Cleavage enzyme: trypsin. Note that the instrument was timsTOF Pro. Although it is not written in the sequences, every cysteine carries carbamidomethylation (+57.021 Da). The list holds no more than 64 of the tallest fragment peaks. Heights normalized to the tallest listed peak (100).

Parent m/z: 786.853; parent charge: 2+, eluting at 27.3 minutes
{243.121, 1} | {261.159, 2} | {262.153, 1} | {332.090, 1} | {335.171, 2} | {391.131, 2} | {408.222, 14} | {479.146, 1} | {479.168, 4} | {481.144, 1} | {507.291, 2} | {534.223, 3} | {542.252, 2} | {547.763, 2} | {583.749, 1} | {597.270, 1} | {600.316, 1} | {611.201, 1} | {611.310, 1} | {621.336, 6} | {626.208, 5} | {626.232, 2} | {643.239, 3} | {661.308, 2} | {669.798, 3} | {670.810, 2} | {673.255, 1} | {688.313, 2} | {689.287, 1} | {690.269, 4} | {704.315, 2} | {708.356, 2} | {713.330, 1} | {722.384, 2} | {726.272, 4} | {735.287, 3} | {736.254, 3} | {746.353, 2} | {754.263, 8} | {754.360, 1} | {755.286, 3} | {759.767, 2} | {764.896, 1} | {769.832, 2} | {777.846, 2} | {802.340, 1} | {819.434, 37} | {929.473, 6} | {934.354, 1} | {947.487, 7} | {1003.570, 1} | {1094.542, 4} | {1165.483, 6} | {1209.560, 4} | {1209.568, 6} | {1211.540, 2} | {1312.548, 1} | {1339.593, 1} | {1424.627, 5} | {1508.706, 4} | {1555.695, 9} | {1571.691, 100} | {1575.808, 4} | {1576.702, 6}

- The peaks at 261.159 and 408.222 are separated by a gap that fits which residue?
  gap=147.063; residue=phenylalanine (F); residue mass=147.068

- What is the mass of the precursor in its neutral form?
  The neutral mass is 1571.691 Da, from (m/z − 1.00728) × 2.

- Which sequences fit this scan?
  FSQ(deam)DM(ox)QPTNVFGGK - 95%

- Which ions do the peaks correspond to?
  819.434,y8
408.222,y4
754.263,b6
947.487,y9
1165.483,b10
929.473,y9-H2O
621.336,y6
626.208,b5
1209.560,y11
690.269,b6-CH4SO
1094.542,y10
726.272,a6
479.168,b4
669.798,y12++
736.254,b6-H2O
507.291,y5
722.384,y7
777.846,precursor-H2O++
261.159,y3
547.763,y10++
704.315,y13-H2O++
1312.548,b11
479.146,int. SQ(deam)DM(ox)
934.354,b8-H2O
713.330,y13++

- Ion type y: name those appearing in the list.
  y3, y4, y5, y6, y7, y8, y9, y10, y11, y12 and y13.

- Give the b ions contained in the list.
  b4, b5, b6, b10 and b11.